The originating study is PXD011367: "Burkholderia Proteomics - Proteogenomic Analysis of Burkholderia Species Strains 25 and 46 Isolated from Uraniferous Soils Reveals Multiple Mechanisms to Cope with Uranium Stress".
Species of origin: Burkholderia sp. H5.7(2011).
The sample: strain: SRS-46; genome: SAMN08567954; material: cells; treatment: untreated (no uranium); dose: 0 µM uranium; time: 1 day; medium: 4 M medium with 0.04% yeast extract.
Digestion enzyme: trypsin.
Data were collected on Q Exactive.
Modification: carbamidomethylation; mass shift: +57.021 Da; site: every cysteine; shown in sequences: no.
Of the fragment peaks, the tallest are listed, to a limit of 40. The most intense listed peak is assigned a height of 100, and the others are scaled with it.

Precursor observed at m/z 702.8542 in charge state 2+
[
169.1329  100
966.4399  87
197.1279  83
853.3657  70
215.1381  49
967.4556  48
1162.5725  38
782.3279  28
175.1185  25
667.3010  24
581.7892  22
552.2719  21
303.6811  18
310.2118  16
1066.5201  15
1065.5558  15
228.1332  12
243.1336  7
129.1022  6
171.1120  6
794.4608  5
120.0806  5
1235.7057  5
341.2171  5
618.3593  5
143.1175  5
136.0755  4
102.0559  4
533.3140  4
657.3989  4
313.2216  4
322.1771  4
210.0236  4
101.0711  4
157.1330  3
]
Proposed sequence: EIPVIADDYVDR (prob. 0.99)
Modified residues: none
Theoretical neutral mass: 1403.6933 Da
Precursor error: +0.4 ppm
Intensity explained: 77%
Cleavages seen: 7 of 11
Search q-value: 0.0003
Measured neutral mass: 1403.694 Da
Order not fixed by the main ion series: E1-I2, P3-V4, Y9-D11
Matched peaks:
102.0559: a_1
136.0755: Y immonium
169.1329: int. PV-CO
175.1185: y_1
197.1279: int. PV
215.1381: a_2
243.1336: b_2
310.2118: int. IPV
322.1771: b_3-H2O
552.2719: y_4
581.7892: y_10 2+
667.3010: y_5
782.3279: y_6
853.3657: y_7
966.4399: y_8
1162.5725: y_10